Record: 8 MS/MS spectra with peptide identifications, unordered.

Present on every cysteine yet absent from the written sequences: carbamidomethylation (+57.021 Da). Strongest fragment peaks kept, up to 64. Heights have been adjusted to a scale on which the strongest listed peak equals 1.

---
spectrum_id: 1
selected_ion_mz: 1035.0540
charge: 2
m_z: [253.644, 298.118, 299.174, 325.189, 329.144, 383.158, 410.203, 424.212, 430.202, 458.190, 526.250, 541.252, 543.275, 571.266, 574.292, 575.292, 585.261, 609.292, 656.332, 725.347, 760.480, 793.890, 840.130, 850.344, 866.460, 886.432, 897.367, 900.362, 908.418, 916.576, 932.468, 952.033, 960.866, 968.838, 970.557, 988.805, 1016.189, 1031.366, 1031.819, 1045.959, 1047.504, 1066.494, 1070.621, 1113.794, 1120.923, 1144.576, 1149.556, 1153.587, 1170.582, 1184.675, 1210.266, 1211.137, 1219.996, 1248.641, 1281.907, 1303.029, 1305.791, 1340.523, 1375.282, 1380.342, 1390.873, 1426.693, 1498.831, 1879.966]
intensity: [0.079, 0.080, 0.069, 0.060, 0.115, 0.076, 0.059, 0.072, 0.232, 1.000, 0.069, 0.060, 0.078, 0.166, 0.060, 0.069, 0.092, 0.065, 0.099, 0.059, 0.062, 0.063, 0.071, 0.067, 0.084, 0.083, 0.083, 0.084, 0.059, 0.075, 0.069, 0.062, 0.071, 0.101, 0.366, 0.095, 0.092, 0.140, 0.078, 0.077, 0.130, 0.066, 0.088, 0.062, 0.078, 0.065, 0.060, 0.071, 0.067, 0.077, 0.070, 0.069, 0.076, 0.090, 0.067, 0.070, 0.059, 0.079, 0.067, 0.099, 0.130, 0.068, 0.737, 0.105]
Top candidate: DVNEIPFANVPNISELVAK, fairly high, 90%
Fragment matches: 325.189 [internal PNI] | 329.144 [b3+] | 458.190 [b4+] | 543.275 [a5+] | 571.266 [b5+] | 886.432 [b8+] | 970.557 [y9+] | 1498.831 [y14+]

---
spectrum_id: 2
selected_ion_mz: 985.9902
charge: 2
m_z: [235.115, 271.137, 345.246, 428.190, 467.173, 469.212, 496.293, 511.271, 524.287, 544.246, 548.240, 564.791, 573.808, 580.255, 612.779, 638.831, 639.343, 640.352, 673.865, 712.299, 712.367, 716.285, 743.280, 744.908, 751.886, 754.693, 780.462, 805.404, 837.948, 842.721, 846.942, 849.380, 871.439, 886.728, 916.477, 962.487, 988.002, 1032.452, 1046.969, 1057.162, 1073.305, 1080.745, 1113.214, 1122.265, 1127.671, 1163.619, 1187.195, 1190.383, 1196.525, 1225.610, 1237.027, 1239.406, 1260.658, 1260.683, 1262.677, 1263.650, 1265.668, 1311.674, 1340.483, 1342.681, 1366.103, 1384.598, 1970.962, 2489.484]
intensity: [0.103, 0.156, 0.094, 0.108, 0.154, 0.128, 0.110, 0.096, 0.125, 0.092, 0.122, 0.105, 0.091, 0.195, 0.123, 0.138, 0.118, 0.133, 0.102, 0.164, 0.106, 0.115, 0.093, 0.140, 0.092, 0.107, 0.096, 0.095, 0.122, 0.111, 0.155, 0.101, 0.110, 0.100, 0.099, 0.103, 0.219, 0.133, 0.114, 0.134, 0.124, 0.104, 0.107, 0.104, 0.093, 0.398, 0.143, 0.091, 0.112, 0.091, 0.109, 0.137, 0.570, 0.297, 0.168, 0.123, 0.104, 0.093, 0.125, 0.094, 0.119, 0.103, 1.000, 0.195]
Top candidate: DYSTMLPHSFLEYVIR, fairly high, 90%
Fragment matches: 467.173 [b4+] | 573.808 [y9-NH3++] | 837.948 [y14-H2O++] | 846.942 [y14++] | 1032.452 [b9+] | 1163.619 [y9+] | 1260.683 [y10+] | 1970.962 [precursor+]

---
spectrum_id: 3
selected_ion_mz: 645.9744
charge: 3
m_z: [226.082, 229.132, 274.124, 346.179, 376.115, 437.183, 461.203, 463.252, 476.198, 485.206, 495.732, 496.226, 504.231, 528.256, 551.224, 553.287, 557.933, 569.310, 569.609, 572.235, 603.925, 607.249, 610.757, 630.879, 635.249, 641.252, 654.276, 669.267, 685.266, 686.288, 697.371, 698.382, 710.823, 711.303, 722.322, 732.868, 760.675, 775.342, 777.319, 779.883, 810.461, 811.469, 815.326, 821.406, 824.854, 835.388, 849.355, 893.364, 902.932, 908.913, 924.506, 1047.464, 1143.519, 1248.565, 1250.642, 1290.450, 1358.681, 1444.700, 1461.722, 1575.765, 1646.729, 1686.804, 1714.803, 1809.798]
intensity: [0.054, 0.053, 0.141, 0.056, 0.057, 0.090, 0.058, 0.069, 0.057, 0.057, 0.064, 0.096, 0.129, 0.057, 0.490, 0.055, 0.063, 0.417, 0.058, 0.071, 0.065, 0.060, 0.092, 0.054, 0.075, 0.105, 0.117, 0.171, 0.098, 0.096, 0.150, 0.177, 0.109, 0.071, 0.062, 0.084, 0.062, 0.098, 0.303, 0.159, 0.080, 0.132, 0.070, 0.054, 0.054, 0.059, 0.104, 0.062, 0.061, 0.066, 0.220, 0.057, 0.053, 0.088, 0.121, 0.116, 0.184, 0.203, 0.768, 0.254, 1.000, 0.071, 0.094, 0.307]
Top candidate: MTQNPNYYNLQGISHR, high, 99%
Fragment matches: 569.310 [y5+] | 669.267 [b6-NH3+] | 686.288 [b6+] | 697.371 [y6+] | 779.883 [y13-NH3++] | 810.461 [y7+] | 849.355 [b7+] | 902.932 [y15++] | 924.506 [y8+] | 1250.642 [y10+] | 1444.700 [y12-NH3+] | 1461.722 [y12+] | 1575.765 [y13+] | 1686.804 [y14-NH3+]

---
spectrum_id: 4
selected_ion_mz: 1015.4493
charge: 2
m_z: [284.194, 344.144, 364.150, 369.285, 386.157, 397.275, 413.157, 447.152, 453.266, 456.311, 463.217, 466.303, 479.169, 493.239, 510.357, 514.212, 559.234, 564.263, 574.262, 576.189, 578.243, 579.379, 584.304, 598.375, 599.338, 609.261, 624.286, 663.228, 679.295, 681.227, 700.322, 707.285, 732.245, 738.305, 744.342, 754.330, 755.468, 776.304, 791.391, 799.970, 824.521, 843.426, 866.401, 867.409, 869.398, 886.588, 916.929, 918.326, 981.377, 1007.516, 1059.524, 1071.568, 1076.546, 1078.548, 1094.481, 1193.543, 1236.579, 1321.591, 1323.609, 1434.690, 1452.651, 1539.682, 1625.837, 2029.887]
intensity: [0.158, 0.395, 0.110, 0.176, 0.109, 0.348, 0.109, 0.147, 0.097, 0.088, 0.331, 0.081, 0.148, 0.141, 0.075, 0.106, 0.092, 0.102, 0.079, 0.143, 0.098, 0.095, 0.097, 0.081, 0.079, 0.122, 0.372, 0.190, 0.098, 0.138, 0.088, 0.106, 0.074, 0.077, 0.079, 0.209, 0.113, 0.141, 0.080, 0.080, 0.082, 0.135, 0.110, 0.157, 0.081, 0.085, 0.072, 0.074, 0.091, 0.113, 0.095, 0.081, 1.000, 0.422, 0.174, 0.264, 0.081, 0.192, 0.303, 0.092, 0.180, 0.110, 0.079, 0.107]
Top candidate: IDDFSESCPLLEMMTNK, high, 99%
Fragment matches: 344.144 [b3+] | 364.150 [internal FSE] | 453.266 [internal PLLE] | 493.239 [y4+] | 578.243 [b5+] | 624.286 [y5+] | 679.295 [a6+] | 707.285 [b6+] | 776.304 [b7-H2O+] | 866.401 [y7+] | 1059.524 [y9-NH3+] | 1076.546 [y9+] | 1236.579 [y10+] | 1323.609 [y11+] | 1452.651 [y12+] | 1539.682 [y13+] | 2029.887 [precursor+]

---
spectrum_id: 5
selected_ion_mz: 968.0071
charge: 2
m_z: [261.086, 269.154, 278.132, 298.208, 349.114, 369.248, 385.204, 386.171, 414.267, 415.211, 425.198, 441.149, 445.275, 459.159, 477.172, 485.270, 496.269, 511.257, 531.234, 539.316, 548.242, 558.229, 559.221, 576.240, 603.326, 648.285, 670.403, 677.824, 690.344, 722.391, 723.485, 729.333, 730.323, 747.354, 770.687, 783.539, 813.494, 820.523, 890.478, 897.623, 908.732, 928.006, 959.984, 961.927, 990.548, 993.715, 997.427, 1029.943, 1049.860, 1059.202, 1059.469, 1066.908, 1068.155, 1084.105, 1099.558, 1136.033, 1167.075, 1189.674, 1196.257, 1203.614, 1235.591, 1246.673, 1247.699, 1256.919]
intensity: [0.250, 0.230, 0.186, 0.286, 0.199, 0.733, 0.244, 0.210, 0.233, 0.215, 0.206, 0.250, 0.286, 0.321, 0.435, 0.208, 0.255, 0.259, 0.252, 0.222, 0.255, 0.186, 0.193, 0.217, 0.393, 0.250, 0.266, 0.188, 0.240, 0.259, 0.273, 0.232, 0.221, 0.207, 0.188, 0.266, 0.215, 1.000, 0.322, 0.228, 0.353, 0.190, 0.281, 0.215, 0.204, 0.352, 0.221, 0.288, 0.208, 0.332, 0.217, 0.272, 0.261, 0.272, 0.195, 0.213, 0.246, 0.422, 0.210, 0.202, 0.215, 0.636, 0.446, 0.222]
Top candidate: SCTQVIGSLVSLSMLSPR, fairly high, 90%
Fragment matches: 349.114 [b3+] | 459.159 [b4-H2O+] | 477.172 [b4+] | 548.242 [a5+] | 558.229 [b5-H2O+] | 559.221 [b5-NH3+] | 576.240 [b5+] | 603.326 [y5+] | 690.344 [y6+] | 729.333 [b7-NH3+] | 890.478 [y8+] | 1189.674 [y11+] | 1246.673 [y12+]

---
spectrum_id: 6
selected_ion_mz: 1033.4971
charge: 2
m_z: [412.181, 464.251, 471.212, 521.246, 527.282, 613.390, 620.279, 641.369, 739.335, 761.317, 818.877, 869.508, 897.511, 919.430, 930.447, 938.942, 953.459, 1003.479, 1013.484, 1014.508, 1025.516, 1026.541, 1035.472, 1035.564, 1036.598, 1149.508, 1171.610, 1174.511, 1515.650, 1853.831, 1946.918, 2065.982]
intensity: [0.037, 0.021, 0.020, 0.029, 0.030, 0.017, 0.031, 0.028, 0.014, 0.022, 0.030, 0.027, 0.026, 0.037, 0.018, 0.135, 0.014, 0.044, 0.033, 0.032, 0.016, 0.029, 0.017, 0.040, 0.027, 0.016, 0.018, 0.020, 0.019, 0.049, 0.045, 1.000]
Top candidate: LVAENLKEEYQEDGKEAT, fairly high, 90%
Fragment matches: 527.282 [b5+] | 620.279 [y6+] | 818.877 [y14-NH3++] | 869.508 [a8+] | 897.511 [b8+] | 1026.541 [b9+] | 1171.610 [b10-H2O+] | 1853.831 [y16+] | 1946.918 [b17+] | 2065.982 [precursor+]

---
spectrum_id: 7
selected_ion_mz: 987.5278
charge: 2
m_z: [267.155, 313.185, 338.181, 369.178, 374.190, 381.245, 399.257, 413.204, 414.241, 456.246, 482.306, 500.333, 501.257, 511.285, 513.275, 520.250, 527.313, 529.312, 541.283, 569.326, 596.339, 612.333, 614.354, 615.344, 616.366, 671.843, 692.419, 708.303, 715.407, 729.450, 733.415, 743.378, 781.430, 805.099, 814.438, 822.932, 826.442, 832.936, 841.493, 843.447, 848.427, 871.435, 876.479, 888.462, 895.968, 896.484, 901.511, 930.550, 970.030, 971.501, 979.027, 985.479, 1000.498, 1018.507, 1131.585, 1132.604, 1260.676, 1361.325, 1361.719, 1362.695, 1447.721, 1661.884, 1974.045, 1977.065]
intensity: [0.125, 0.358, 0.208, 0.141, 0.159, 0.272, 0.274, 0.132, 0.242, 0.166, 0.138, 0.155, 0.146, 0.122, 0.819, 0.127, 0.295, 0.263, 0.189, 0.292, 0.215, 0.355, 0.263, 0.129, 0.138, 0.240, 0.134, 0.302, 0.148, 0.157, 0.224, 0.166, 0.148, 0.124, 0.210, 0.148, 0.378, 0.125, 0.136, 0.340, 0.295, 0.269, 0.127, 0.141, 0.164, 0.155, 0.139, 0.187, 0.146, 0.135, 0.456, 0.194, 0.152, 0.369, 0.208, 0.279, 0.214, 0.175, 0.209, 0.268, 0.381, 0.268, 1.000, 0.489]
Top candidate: LAQTLSTQLFQMVHTQK, high, 99%
Fragment matches: 313.185 [b3+] | 338.181 [internal VHT] | 513.275 [y4+] | 527.313 [b5+] | 596.339 [b6-H2O+] | 612.333 [y5+] | 614.354 [b6+] | 671.843 [y11-H2O++] | 715.407 [b7+] | 743.378 [y6+] | 822.932 [y14-NH3++] | 843.447 [b8+] | 871.435 [y7+] | 1000.498 [y8-H2O+] | 1018.507 [y8+] | 1131.585 [y9+] | 1362.695 [b12+] | 1447.721 [y12+] | 1661.884 [y14+]

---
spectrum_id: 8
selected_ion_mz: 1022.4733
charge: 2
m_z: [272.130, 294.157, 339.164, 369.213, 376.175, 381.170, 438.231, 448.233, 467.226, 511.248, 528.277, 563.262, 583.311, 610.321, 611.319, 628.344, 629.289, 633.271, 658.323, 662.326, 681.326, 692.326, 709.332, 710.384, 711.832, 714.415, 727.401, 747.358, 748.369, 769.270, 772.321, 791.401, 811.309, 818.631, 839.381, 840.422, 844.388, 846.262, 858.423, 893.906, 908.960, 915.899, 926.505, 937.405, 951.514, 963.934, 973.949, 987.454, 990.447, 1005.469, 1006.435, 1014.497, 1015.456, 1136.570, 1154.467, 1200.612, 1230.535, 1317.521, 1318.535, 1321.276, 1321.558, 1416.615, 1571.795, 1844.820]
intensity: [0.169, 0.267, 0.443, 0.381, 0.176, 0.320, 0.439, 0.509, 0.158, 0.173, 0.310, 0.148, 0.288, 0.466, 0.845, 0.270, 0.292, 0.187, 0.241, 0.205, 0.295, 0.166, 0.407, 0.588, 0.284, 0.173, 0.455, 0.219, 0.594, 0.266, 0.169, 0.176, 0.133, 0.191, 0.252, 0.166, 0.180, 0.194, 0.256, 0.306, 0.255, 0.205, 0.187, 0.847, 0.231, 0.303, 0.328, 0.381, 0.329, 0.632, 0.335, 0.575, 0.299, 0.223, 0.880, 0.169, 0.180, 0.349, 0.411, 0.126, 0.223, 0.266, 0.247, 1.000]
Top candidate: VTGPTATVYGCGMSVDLCR, fairly high, 90%
Fragment matches: 438.231 [b5-H2O+] | 448.233 [y3+] | 563.262 [y4+] | 610.321 [b7-H2O+] | 662.326 [y5+] | 727.401 [b8+] | 893.906 [y16++] | 937.405 [y8+] | 963.934 [y18-H2O++] | 1154.467 [y10+] | 1317.521 [y11+] | 1318.535 [y11+ 13C] | 1416.615 [y12+]

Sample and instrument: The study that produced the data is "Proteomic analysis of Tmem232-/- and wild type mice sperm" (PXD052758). The analysed material came from Mus musculus. Sperm lysed in 8 M urea with protease inhibitors, sonicated, BCA-quantified, trypsin-digested, TMT-labelled; UPLC coupled to timsTOF Pro; MaxQuant search against UniProt mouse. The digestion used trypsin. Analysis was carried out on timsTOF Pro. Multiply charged fragments may be listed at their singly charged m/z, since the data were charge-deconvoluted.